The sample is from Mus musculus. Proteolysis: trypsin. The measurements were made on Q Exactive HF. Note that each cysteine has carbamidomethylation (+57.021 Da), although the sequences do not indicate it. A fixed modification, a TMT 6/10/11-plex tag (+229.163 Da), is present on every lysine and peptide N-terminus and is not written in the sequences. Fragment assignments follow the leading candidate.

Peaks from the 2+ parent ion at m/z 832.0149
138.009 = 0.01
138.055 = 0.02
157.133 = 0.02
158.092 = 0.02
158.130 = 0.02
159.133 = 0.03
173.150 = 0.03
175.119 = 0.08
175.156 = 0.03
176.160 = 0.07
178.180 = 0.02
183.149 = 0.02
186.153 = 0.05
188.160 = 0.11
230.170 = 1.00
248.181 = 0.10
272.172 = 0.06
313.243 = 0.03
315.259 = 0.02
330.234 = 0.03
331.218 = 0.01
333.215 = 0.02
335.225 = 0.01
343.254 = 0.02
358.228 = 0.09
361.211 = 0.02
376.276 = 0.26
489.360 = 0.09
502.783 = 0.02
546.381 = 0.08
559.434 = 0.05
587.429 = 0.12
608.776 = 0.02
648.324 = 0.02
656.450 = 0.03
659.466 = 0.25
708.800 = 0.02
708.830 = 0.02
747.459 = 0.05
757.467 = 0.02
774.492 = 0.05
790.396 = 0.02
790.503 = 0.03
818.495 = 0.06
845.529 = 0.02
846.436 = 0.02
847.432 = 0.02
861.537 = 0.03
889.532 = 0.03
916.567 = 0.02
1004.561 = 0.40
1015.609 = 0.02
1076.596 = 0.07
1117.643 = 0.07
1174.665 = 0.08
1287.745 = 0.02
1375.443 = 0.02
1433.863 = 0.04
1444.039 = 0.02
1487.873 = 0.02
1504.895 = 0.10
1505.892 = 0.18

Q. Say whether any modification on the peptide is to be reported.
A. No reportable modification.

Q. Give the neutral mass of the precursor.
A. In daltons, 1662.015, from (m/z − 1.00728) × 2.

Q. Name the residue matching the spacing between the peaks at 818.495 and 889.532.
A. Gap: 71.037 | Match: alanine (A) | Residue mass: 71.037

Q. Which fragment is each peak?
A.
376.28 y1 +K
489.36 y2 +L
546.38 y3 +G
659.47 y4 +L
330.23 y4++
774.49 y5 +D
845.53 y6 +A
916.57 y7 +A
1076.60 y8 +C
587.43 b1 +K
747.46 b2 +C
818.50 b3 +A
889.53 b4 +A
1004.56 b5 +D
502.78 b5++
1117.64 b6 +L
1174.67 b7 +G
1287.75 b8 +L
757.47 y5-NH3
559.43 a1
790.50 a3
861.54 a4
230.17 whole tag

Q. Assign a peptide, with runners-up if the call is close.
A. KCAADLGLK, almost certain

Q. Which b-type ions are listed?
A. b1, b2, b3, b4, b5, b6, b7 and b8.

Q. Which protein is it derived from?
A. Adenosine 5'-monophosphoramidase HINT1 (Hint1, P70349), residues 83 to 91.

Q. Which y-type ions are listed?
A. y1, y2, y3, y4, y5, y6, y7 and y8.